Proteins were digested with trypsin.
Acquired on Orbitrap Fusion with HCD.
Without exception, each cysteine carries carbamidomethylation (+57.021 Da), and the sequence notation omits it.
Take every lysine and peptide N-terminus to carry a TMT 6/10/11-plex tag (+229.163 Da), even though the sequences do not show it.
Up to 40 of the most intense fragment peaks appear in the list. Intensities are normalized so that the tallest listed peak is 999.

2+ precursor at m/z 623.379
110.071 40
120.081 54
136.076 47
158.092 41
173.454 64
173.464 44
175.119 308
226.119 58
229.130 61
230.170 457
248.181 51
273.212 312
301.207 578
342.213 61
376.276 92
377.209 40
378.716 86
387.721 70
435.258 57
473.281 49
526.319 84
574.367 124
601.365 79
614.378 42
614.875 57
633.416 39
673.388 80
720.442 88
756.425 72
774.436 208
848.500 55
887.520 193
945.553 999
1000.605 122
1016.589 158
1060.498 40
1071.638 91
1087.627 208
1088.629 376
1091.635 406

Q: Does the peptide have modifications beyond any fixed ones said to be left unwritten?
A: Modifications to report: none.

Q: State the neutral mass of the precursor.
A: The expression (m/z − 1.00728) × 2 evaluates to 1244.743 Da.

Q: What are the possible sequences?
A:
1) APQFTILAR	high

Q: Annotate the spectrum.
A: 120.08: imm F, 158.09: y1-NH3, 175.12: y1, 226.12: internal-PQ, 229.13: y2-NH3, 230.17: whole tag, 273.21: a1, 301.21: b1, 342.21: y3-NH3, 473.28: y8++, 526.32: b3, 614.38: precursor-H2O++, 614.88: precursor-H2O++ isotope, 673.39: b4, 720.44: y6, 756.43: b5-H2O, 774.44: b5, 848.50: y7, 887.52: b6, 945.55: y8, 1000.61: b7, 1071.64: b8

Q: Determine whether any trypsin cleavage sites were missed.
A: The peptide contains none.

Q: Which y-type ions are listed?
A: y1, y6, y7 and y8.

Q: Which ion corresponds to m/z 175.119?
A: The ion observed at m/z 175.119 is y1. It represents the last residue (R), charge 1+.